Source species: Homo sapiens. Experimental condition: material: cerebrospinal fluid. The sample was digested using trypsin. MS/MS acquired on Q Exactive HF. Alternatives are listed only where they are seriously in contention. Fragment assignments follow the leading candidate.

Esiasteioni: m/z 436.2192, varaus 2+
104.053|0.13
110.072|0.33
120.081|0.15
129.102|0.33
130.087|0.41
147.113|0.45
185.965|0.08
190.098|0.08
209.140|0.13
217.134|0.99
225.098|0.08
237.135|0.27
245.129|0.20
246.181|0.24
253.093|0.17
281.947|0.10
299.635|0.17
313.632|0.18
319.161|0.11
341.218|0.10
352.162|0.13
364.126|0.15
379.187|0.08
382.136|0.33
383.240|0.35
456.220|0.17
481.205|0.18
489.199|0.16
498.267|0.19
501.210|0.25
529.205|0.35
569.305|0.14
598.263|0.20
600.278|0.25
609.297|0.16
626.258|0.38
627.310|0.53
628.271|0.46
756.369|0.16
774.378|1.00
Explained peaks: y6 = 774.378; a2 = 217.134; y5 = 627.310; y1 = 147.113; y1-NH3 = 130.087; b5 = 626.258; y3 = 383.240; int(FEDH) = 529.205; imm(H) = 110.072; int(EDH) = 382.136; y1-H2O = 129.102; int(HV) = 237.135; y2 = 246.181; a5 = 598.263; b2 = 245.129; y4 = 498.267; b5²⁺ = 313.632; int(EDHV) = 481.205; int(DH) = 253.093; y5-H2O = 609.297; b4 = 489.199; y6-H2O = 756.369; imm(F) = 120.081; int(EDH-H2O) = 364.126; int(HV-CO) = 209.140; int(DHV) = 352.162; int(DH-CO) = 225.098
Hits:
1) PFEDHVK, probability 0.99
PTMs: none
Formula: C40H58N10O12
Calculated mass: 870.4236 Da
Backbone bonds with an ion: 6 of 6
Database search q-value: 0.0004
Protein: Albumin (ALB, P02768)
Organism: Homo sapiens
Neutral mass: 870.424 Da
Peptide ends: one end was not made by the enzyme
Residues whose order the peaks leave open: none